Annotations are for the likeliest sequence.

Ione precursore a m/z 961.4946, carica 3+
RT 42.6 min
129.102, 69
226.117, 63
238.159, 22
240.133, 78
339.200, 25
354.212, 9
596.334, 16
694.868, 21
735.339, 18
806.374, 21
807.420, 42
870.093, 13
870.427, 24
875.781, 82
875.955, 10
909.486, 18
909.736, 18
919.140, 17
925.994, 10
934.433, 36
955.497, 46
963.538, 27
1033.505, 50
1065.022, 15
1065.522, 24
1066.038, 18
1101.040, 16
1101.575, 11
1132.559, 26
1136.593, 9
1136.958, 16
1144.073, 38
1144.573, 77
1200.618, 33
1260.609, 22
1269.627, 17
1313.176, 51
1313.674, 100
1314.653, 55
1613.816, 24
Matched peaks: {"y6": 735.339, "y7": 806.374, "y8": 934.433, "y9": 1033.505, "y10": 1132.559, "y11": 1260.609, "y12(2+)": 694.868, "y14": 1613.816, "y14(2+)": 807.420, "y19(2+)": 1065.022, "y21(2+)": 1144.073, "y22(2+)": 1200.618, "y24(2+)": 1313.176, "y24(3+)": 875.781, "b5": 596.334, "b12": 1269.627, "b16(2+)": 875.955, "b2-H2O": 240.133, "b20-NH3(2+)": 1066.038, "prec-H2O(3+)": 955.497, "internal-PQ": 226.117, "internal-PQI": 339.200, "internal-KPQ": 354.212, "y19(2+)+i": 1065.522, "y21(2+)+i": 1144.573, "y24(2+)+i": 1313.674}
Leading candidate: EKPQISAAQSTQPQKQVVQATAEQMR (probable, 90%)
Modifications: none; Share of listed intensity explained: 75%; Cleavages seen: 12 of 25; From protein: Ubiquitin-associated protein 2 (UBAP2, Q5T6F2); Residues: 15-40; Taxon: Homo sapiens; Measured neutral mass: 2881.462 Da

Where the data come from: The biological source of the sample is Homo sapiens. The peptides result from digestion with trypsin. Fragmentation type: HCD.